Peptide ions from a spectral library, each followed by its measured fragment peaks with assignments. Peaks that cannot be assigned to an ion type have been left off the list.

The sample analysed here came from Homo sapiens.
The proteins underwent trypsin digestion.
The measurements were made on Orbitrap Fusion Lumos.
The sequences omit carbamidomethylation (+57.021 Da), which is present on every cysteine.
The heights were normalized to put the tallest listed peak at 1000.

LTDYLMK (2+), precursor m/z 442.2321
104.053 = 59 [immonium M]
129.102 = 173 [y1-H2O]
130.086 = 110 [y1-NH3]
136.075 = 1000 [immonium Y]
147.112 = 340 [y1]
187.144 = 500 [a2]
197.128 = 104 [b2-H2O]
215.139 = 156 [b2]
217.081 = 80 [int(TD)]
249.160 = 111 [int(YL-CO)]
251.101 = 179 [int(DY-CO)]
260.142 = 67 [y2-H2O]
277.156 = 101 [int(YL)]
278.153 = 605 [y2]
279.097 = 366 [int(DY)]
312.154 = 70 [b3-H2O]
362.133 = 84 [int(TDY-H2O)]
380.145 = 517 [int(TDY)]
391.237 = 222 [y3]
392.181 = 179 [int(DYL)]
465.237 = 72 [a4]
493.229 = 202 [b4]
554.301 = 341 [y4]
669.327 = 490 [y5]
770.373 = 727 [y6]
Confidence: confident

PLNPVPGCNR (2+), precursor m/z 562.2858
155.081 = 43 [int(PG)]
175.118 = 108 [y1]
183.149 = 383 [a2]
211.143 = 290 [b2]
228.134 = 84 [int(LN)]
302.137 = 73 [y5^2]
311.171 = 98 [int(NPV)]
325.187 = 455 [b3]
422.238 = 76 [b4]
586.243 = 72 [y5-NH3]
603.267 = 810 [y5]
702.334 = 53 [y6]
799.387 = 1000 [y7]
913.428 = 453 [y8]
1026.509 = 83 [y9]
Confidence: confident